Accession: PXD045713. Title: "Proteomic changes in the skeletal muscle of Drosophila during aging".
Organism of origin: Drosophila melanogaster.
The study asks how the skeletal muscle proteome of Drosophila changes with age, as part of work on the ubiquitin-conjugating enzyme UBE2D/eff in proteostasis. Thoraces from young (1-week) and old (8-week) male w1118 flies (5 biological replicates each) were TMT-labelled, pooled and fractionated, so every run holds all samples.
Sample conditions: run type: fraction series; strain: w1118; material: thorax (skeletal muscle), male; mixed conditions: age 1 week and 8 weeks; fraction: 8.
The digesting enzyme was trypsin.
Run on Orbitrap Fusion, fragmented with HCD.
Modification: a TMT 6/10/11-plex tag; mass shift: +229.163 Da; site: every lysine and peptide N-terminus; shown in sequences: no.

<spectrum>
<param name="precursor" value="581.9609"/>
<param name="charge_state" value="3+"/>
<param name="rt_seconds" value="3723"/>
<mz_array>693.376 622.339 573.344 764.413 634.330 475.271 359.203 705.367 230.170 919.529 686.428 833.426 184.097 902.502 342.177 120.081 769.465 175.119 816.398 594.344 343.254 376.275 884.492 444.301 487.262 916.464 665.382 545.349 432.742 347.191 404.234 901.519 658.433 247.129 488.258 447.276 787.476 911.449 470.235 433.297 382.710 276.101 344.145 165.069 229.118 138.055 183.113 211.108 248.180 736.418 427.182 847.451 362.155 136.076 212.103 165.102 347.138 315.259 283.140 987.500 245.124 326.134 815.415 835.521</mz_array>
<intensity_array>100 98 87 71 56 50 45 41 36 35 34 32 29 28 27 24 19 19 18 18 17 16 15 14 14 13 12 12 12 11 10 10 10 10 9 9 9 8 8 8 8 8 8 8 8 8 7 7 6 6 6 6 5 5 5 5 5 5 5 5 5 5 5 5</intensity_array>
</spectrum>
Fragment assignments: y1 (175.119); y3 (359.203); y4 (487.262); y5 (634.330); y6 (705.367); y7 (833.426); b2 (404.234); b3 (475.271); b4 (622.339); b5 (693.376); b6 (764.413); b7 (911.449); y2-NH3 (245.124); y3-NH3 (342.177); y4-NH3 (470.235); y7-H2O (815.415); y7-NH3 (816.398); y8-CH4SO (916.464); y9-CH4SO (987.500); b7-CH4SO (847.451); a3 (447.276); a4 (594.344); a5 (665.382); a6 (736.418); int M[Oxidation]Q (276.101); int AM[Oxidation]Q (347.138); imm F (120.081); cleaved tag (230.170)
Match: SSAFAAM[Oxidation]QAFQPSR
Chance of being right: 0.99
Competing matches: -
Modified residues: oxidation on M7; Calculated monoisotopic mass: 1742.8613 Da; Mass error: -0.2 ppm; Matched intensity: 60%; From protein: PDZ and LIM domain protein Zasp (Zasp52, A1ZA47); Residues: 1100-1113; Protein's organism: Drosophila melanogaster; Measured neutral mass: 1742.861 Da